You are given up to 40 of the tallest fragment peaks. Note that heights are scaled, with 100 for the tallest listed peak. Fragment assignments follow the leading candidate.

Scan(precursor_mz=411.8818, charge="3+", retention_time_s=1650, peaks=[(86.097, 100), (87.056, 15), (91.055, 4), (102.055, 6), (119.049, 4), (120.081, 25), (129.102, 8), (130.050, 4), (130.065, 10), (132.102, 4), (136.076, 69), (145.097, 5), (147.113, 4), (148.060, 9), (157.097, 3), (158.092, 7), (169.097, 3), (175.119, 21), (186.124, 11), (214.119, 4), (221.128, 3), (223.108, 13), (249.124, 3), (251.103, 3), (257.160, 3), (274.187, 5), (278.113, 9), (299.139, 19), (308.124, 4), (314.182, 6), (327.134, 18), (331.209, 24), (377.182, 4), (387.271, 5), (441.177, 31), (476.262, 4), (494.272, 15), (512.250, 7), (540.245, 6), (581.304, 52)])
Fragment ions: 86.097 L/I immonium | 87.056 N immonium | 129.102 int. GV-CO | 136.076 Y immonium | 157.097 int. GV | 158.092 y1-NH3 | 175.119 y1 | 186.124 int. NV-CO | 214.119 int. NV | 223.108 int. SY-CO | 251.103 int. SY | 257.160 y2-NH3 | 274.187 y2 | 278.113 int. YN | 299.139 a2 | 308.124 int. SYG | 314.182 y3-NH3 | 327.134 b2 | 331.209 y3 | 377.182 int. YNV | 441.177 b3 | 476.262 y4-H2O | 494.272 y4 | 512.250 a4 | 540.245 b4 | 581.304 y5
Interpretation: YYNVISYGVR
Assignment confidence: high, 99%
PTMs: none
Molecular formula: C58H84N14O16
Explained intensity: 84%
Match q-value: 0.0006
From protein: Serine hydroxymethyltransferase (glyA, A3DEB1)
Order taken from the database: none

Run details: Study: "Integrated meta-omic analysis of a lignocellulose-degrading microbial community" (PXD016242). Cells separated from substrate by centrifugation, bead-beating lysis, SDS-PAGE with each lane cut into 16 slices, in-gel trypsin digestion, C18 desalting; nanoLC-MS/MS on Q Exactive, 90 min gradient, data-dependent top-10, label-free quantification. Proteins were cut into peptides with trypsin. Note that the data were acquired on Q Exactive with HCD fragmentation.